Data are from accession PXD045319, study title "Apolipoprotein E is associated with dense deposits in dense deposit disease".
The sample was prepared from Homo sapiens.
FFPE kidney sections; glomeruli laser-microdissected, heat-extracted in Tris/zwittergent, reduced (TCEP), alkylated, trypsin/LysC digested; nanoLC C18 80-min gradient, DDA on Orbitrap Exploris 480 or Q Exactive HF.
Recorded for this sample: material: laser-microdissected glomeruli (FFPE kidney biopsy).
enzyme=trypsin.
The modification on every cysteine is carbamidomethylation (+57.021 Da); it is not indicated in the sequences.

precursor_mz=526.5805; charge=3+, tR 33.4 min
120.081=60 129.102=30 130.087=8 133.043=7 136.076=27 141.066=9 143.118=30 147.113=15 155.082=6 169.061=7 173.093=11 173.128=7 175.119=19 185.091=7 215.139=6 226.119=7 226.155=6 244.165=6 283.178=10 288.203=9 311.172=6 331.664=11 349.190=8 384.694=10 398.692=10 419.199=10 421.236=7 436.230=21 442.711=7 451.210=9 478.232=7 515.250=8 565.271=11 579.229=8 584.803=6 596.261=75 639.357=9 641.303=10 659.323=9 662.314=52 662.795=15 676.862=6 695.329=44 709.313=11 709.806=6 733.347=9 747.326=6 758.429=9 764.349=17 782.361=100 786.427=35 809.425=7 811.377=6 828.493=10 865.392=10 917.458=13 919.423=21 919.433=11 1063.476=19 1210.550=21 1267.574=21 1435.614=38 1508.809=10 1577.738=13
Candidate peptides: {"GLT[Dehydrated]GGFGSHSVCGGFR": "fairly confident"}
Elemental formula: C68H100N22O20S
Monoisotopic mass: 1576.7205 Da
Precursor error: -0.5 ppm
Matched intensity: 56%
Precursor neutral mass: 1576.720 Da
Fragment ions:
* 120.081 = imm. F
* 133.043 = imm. C(cam)
* 141.066 = int. T[Dehydrated]G
* 143.118 = a2
* 175.119 = y1
* 226.155 = a3
* 283.178 = a4
* 311.172 = b4
* 398.692 = b9^2+
* 419.199 = y4-NH3
* 436.230 = y4
* 451.210 = y8-H2O^2+
* 579.229 = y5-NH3
* 596.261 = y5
* 641.303 = b8-H2O
* 659.323 = b8
* 662.795 = y13^2+
* 695.329 = y6
* 764.349 = y7-H2O
* 782.361 = y7
* 865.392 = b10-H2O
* 919.423 = y8
* 1063.476 = y10
* 1210.550 = y11
* 1267.574 = y12
* 1577.738 = precursor